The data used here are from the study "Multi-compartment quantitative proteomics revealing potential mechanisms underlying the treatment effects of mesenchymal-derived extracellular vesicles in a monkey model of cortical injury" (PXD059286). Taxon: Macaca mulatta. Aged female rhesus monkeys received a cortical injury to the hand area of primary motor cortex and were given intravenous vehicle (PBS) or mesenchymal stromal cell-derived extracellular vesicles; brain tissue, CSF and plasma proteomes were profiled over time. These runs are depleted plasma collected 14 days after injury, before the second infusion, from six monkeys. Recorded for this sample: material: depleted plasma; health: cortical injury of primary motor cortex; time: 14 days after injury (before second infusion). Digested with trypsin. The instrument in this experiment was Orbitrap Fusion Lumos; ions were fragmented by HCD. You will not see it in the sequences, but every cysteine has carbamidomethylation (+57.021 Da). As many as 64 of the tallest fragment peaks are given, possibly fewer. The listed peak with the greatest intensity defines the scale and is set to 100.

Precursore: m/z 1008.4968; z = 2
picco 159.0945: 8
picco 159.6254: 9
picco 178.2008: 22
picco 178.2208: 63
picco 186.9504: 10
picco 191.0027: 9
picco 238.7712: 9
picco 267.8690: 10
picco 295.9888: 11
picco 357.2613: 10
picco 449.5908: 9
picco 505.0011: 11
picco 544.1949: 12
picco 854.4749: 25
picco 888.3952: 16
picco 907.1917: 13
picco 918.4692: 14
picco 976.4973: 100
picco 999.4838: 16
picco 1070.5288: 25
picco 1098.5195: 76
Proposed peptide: SGQSEDRQPLPGQQM[Oxidation]TLK
P(correct): 60%
Close rivals: something unlisted (confidence 40%)
Ion assignments: {"p-CH4SO++": 976.4973, "b10": 1098.5195, "a10": 1070.5288, "y8-CH4SO": 854.4749, "b8": 888.3952, "p-H2O++": 999.4838, "y8": 918.4692}